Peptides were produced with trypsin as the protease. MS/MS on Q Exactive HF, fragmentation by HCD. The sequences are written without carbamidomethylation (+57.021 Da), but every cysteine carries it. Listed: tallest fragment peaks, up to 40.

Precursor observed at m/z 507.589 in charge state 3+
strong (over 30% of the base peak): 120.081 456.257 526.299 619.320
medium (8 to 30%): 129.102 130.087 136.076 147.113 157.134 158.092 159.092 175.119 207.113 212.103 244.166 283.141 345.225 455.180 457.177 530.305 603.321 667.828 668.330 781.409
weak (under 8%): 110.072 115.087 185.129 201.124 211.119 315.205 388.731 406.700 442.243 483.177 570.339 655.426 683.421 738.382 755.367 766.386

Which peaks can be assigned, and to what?
120.08 (immonium F), 129.10 (y1-H2O), 130.09 (y1-NH3), 136.08 (immonium Y), 147.11 (y1), 211.12 (b2-NH3), 212.10 (internal PN), 244.17 (y2), 283.14 (internal PNA), 315.21 (y3), 456.26 (b4), 526.30 (y5), 619.32 (b5), 755.37 (y7), 766.39 (b6)

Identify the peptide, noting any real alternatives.
1) ARIDYFNDPNAPK [0.99]

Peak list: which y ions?
y1, y2, y3, y5 and y7.

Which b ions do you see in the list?
b4, b5 and b6.

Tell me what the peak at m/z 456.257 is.
m/z 456.257, ion b4, the first 4 residues (ARID), charge 1+.

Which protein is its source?
NUDIX domain-containing protein (OGH68_10560, A0ABY6I4I9), residues 2 to 14.